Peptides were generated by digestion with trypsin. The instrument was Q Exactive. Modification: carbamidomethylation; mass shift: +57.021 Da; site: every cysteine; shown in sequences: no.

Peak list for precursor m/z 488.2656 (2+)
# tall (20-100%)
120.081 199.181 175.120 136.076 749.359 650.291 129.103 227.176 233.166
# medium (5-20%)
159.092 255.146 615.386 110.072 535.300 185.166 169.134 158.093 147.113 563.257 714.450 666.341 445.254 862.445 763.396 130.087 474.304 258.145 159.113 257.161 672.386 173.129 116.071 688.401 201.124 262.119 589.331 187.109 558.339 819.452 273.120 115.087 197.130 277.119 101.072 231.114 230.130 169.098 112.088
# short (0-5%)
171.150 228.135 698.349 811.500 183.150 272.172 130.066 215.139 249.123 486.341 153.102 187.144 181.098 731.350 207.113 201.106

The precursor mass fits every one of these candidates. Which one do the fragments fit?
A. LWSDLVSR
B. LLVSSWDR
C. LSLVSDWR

Answer: B

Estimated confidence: 99%
Peak annotations:
m/z 175.120: y1
m/z 563.257: y4
m/z 650.291: y5
m/z 749.359: y6
m/z 862.445: y7
m/z 227.176: b2
m/z 158.093: y1-NH3
m/z 273.120: y2-NH3
m/z 731.350: y6-H2O
m/z 199.181: a2
m/z 112.088: imm(R-NH3)
m/z 159.092: imm(W)